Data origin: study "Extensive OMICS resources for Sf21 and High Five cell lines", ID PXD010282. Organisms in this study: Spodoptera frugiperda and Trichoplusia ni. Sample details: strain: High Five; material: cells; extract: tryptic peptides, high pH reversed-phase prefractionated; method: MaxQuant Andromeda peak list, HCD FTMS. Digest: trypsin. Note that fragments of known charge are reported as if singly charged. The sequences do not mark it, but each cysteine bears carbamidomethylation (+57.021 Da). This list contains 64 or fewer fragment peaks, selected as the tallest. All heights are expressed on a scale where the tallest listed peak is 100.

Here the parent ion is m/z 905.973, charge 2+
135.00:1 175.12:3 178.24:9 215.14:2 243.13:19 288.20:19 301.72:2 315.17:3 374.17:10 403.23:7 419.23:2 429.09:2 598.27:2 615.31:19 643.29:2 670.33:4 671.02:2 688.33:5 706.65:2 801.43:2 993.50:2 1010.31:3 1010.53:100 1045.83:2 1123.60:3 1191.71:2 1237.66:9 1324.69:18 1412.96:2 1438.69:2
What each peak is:
175.12 y1
215.14 a2
243.13 b2
288.20 y2
315.17 int(LSN)
374.17 b3
403.23 y3
615.31 y5
670.33 b6-H2O
688.33 b6
801.43 b7
993.50 y9-NH3
1010.53 y9
1123.60 y10
1237.66 y11
1324.69 y12
Peptide matches:
- IEMLSNLPANIPDDLR	99%
Modifications: none
Chemical formula: C78H131N21O26S
Bond coverage: 10 of 15
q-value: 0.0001
Protein match: ATP-dependent helicase brm (LOC113492515, A0A7E5VBY5)
Order not fixed by the main ion series: I1-E2, P8-I11, P12-D13